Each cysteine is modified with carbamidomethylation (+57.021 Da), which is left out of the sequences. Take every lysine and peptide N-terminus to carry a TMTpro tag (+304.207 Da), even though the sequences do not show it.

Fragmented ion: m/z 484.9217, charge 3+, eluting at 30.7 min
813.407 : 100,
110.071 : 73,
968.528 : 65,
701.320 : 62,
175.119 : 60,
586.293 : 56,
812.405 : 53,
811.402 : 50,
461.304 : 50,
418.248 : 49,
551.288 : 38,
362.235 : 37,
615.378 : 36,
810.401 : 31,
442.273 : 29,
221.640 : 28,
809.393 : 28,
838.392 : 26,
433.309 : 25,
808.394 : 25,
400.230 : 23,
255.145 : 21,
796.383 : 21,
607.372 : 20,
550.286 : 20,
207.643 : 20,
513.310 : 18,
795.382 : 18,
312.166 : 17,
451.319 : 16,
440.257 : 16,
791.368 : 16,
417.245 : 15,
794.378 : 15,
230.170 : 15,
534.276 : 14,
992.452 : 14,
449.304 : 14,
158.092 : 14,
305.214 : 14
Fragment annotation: 110.07 imm H; 158.09 y1-NH3; 175.12 y1; 255.15 y2-NH3; 305.21 tag ion; 312.17 y3-NH3; 362.24 b1; 400.23 y4; 433.31 a2; 461.30 b2; 586.29 y6; 615.38 b4; 701.32 y7; 992.45 y10
Best candidate: GVPGHN[Deamidated]GEAGPR
Conf.: 0.99
Calculated monoisotopic mass: 1451.7442 Da | Error: -0.6 ppm | Matched intensity: 40% | Organism: Mus musculus | Precursor neutral mass: 1451.743 Da

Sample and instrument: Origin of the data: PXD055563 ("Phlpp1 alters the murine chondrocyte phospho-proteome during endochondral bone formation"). The sample was taken from Mus musculus. The digest was prepared with trypsin. The data come from Orbitrap Fusion Lumos.